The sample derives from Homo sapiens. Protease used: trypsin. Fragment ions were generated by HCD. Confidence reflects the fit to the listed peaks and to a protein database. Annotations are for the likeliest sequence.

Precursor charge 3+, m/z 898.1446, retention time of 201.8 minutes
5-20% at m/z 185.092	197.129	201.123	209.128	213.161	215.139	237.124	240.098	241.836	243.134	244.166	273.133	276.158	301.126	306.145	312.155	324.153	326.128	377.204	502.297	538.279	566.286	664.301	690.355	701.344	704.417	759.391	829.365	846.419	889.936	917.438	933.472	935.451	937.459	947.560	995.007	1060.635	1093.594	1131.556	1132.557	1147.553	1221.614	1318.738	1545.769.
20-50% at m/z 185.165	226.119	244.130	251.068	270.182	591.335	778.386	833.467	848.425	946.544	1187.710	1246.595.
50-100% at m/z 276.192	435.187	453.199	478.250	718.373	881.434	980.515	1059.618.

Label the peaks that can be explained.
y2 +EK (276.158), y3 +T (377.204), y4 +T (478.250), y5 +I (591.335), y6 +I (704.417), y7 +E (833.467), y8 +L (946.544), y9 +L (1059.618), y10 +Q (1187.710), y11 +M (1318.738), b2 +VI (213.161), b3 +G (270.182), b5 +MH (538.279), b6 +Y (701.344), b7 +F (848.425), b8 +S (935.451), b10 +PV (1131.556), b10^2+ (566.286), b11 +D (1246.595), b17^2+ (995.007), b8-H2O (917.438), a2 (185.165), internal PVD (312.155), internal GMH (326.128), b10 isotope (1132.557)

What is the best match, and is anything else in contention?
1) VIGMHYFSPVDKMQLLEIITTEK, 0.99

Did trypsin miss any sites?
No cut occurred after K12, so the count is 1.

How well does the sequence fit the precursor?
From the calculated m/z, 898.1411, an error of +3.9 ppm follows.